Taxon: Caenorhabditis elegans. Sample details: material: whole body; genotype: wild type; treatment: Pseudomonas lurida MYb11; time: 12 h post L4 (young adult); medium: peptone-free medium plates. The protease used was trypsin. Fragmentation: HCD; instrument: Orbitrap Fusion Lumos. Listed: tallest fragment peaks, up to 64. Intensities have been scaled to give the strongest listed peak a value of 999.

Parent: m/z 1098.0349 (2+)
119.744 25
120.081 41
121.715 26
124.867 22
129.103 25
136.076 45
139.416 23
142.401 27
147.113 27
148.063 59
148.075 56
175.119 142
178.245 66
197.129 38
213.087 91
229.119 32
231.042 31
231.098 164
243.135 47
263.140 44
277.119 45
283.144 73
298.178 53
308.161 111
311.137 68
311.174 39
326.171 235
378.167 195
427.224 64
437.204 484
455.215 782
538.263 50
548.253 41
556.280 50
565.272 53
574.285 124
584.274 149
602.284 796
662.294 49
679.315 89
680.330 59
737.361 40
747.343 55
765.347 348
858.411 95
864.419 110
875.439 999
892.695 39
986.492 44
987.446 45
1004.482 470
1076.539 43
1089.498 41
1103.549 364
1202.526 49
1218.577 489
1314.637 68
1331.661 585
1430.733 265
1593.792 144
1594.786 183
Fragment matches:
  175.119 y1
  565.272 y4
  679.315 y5
  875.439 y7
  1004.482 y8
  1103.549 y9
  1218.577 y10
  1331.661 y11
  1430.733 y12
  1593.792 y13
  326.171 b3
  455.215 b4
  602.284 b5
  765.347 b6
  864.419 b7
  662.294 y5-NH3
  858.411 y7-NH3
  987.446 y8-NH3
  1314.637 y11-NH3
  308.161 b3-H2O
  437.204 b4-H2O
  584.274 b5-H2O
  747.343 b6-H2O
  197.129 a2
  298.178 a3
  574.285 a5
  213.087 TE-H2O internal
  229.119 LD internal
  231.098 TE internal
  263.140 YV internal
  277.119 EF internal
  283.144 FY-CO internal
  311.137 FY internal
  311.174 PVN internal
  378.167 TEF internal
  120.081 Imm-F
  136.076 Imm-Y
  1594.786 y13 isotope
Assignment: [-17.0265]-QLTEFYVLDVEPVNNFER - 0.99
Theoretical neutral mass: 2194.0582 Da; Mass error: -1.4 ppm; Backbone bonds with an ion: 12 of 17; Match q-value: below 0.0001; Protein match: 60S ribosomal export protein NMD3 (CELE_T25G3.3, Q22792); Location: 310-327; Taxon: Caenorhabditis elegans